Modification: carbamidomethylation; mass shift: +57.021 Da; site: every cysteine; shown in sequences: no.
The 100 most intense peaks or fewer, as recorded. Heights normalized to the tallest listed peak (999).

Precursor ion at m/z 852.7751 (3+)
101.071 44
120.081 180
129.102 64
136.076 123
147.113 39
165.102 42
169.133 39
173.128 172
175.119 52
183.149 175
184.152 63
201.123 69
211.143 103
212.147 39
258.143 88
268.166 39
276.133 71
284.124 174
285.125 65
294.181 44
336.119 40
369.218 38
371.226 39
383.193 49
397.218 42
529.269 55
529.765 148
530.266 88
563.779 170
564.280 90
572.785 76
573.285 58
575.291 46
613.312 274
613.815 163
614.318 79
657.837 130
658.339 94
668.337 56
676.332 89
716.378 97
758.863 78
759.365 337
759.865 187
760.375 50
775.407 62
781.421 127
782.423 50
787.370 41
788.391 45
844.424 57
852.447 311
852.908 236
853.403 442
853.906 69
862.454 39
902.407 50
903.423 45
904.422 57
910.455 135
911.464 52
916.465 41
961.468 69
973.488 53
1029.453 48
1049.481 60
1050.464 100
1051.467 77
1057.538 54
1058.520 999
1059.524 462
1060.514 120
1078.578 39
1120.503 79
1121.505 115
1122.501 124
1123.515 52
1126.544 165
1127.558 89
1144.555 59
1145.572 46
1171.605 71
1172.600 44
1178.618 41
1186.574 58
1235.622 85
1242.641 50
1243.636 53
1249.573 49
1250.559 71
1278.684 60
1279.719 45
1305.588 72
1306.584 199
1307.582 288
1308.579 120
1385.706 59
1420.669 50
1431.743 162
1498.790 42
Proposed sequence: VPGGGSNVLEFSVAALPGEVTTANNR
Certainty: 0.95
Share of listed intensity explained: 40% | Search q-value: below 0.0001
Assigned peaks:
y10: 1058.520
y10 13C: 1059.524
y12-NH3^2: 613.312
imm. F: 120.081
int(PGE): 284.124
b12-H2O: 1126.544
y12-NH3^2 13C: 613.815
y10^2: 529.765
b10: 910.455
b9: 781.421
y6: 676.332
int(SVA): 258.143
y10^2 13C: 530.266
y12-NH3^2 13C2: 614.318
y11: 1171.605
y9: 961.468
int(PGE) 13C: 285.125
y7: 775.407
b15: 1385.706
b12: 1144.555
b8: 668.337
b11: 1057.538
b13: 1243.636
y1: 175.119
b10 13C: 911.464
b9 13C: 782.423
y12: 1242.641
int(PGEV): 383.193
y5: 575.291
y11 13C: 1172.600
b16: 1498.790
int(LPG): 268.166
a2: 169.133

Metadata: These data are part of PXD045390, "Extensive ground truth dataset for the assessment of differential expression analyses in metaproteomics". The proteins had been digested by trypsin. Tandem mass spectra were obtained on Orbitrap Exploris 480 by means of HCD fragmentation.